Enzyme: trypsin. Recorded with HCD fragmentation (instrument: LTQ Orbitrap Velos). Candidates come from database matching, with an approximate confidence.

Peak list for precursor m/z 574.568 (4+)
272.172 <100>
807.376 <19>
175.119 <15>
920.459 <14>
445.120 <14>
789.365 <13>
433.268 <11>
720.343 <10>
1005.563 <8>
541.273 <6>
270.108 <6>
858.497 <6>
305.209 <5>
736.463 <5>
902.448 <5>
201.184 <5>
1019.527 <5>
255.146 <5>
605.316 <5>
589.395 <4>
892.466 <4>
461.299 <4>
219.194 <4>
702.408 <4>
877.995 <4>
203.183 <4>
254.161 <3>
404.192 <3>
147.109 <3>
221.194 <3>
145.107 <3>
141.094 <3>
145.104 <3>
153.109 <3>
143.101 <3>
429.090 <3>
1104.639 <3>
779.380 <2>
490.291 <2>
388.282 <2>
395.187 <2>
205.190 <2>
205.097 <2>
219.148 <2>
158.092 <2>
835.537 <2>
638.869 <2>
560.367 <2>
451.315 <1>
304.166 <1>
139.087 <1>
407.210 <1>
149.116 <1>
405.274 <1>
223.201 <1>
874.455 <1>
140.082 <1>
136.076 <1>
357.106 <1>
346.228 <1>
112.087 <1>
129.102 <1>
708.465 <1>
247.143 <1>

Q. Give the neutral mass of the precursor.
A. 2294.243 Da, i.e. (m/z − 1.00728) × 4.

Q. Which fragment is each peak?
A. y1 175.119, y2 272.172, y5 541.273, y9++ 638.869, b1 433.268, b2 490.291, b3 605.316, b4 720.343, b5 807.376, b6 920.459, b7 1019.527, b11++ 877.995, y1-NH3 158.092, y2-H2O 254.161, y2-NH3 255.146, b5-H2O 789.365, b6-H2O 902.448, a1 405.274, a5 779.380, a6 892.466, int FG 205.097, int VF-CO 219.148, int VF 247.143, int PGD 270.108, int VFG 304.166, int GVK(+304.21) 589.395, int K(+304.21)PGD 702.408, int FGVK(+304.21) 736.463, imm. R-NH3 112.087, tag ion 305.209

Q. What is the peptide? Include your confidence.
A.
1) (+304.21)-QGDDSLVFGVK(+304.21)PGDPR, probability 0.99